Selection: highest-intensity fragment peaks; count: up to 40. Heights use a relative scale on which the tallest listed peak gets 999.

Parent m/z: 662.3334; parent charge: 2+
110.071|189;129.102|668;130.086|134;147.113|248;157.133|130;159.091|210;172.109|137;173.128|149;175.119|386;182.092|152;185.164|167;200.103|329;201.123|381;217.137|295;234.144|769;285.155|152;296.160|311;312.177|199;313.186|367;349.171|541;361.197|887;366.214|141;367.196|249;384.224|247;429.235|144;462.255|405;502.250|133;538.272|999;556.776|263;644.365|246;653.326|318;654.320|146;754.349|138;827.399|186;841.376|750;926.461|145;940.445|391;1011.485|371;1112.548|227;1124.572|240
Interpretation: QALAVSTDPEHR
Posterior probability: 0.99
Could also be: none
PTMs: none
Theoretical neutral mass: 1322.6579 Da
Precursor mass error: -4.3 ppm
Intensity explained: 47%
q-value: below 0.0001
Peaks accounted for: 110.07 -> H immonium | 172.11 -> a2 | 175.12 -> y1 | 182.09 -> b2-H2O | 200.10 -> b2 | 296.16 -> b3-NH3 | 312.18 -> y2 | 313.19 -> b3 | 366.21 -> b4-H2O | 367.20 -> b4-NH3 | 384.22 -> b4 | 538.27 -> y4 | 653.33 -> p-H2O 2+ | 754.35 -> y6 | 841.38 -> y7 | 940.45 -> y8 | 1011.49 -> y9 | 1124.57 -> y10

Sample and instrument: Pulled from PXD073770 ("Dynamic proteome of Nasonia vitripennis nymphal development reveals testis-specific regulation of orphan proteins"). Taxonomy: Nasonia vitripennis. Digest: trypsin. The instrument in this experiment was Q Exactive HF.